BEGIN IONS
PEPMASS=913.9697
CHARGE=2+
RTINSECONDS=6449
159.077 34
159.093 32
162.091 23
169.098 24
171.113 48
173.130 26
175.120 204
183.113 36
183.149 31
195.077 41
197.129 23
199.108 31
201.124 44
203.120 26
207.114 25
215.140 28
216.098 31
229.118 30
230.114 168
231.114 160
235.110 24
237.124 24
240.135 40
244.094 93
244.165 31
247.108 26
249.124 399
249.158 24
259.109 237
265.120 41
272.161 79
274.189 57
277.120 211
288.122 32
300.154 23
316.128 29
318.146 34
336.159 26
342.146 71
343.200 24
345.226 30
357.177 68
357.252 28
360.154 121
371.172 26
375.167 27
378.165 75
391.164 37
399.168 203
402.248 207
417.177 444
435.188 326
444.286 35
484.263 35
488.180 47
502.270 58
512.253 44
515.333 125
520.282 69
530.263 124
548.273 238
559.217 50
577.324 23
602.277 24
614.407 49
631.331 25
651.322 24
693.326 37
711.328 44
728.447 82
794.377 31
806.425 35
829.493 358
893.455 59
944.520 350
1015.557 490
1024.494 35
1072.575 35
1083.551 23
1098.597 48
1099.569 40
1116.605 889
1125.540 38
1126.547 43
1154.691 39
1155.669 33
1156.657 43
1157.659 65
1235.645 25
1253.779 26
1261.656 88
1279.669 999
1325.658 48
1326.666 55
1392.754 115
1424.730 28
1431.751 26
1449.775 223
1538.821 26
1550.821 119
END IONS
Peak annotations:
159.077,internal TG
171.113,internal GL
175.120,y(1)
216.098,internal TN
237.124,internal YT-28
247.108,internal YT-18
249.124,a(2)
259.109,b(2)-18
265.120,internal YT
272.161,internal TGL
274.189,y(2)
277.120,b(2)
288.122,internal TAD
318.146,internal YTA-18
336.159,internal YTA
345.226,y(3)
360.154,b(3)-18
378.165,b(3)
402.248,y(4)
417.177,b(4)-18
435.188,b(4)
515.333,y(5)
520.282,a(5)
530.263,b(5)-18
548.273,b(5)
614.407,y(6)
631.331,y(12)-18(2+)
693.326,b(6)-18
728.447,y(7)
794.377,b(7)-18
829.493,y(8)
944.520,y(9)
1015.557,y(10)
1098.597,y(11)-18
1099.569,y(11)-17
1116.605,y(11)
1261.656,y(12)-18
1279.669,y(12)
1392.754,y(13)
1449.775,y(14)
1550.821,y(15)
Putative peptide: (+42.01)-SFTGLYTADTNVIGAVR, 0.85
Mods: acetylation on the N-terminus
Molecular formula: C81H127N21O27
Theoretical neutral mass: 1825.9210 Da
Matched intensity: 74%
Bonds covered: 15 of 16
Neutral mass: 1825.925 Da

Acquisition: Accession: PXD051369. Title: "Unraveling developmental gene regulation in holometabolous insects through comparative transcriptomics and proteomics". The analysed material came from Bombyx mori. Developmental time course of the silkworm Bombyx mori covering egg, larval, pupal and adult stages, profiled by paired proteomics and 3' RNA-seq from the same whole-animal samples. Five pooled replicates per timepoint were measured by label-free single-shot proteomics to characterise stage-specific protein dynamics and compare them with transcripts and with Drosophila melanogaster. Recorded for this sample: material: whole animal; time: pupa, day 3 post-pupation; stage: pupa. Peptides were produced with trypsin as the protease. For these measurements the instrument was Orbitrap Exploris 480 and fragmentation was done by HCD.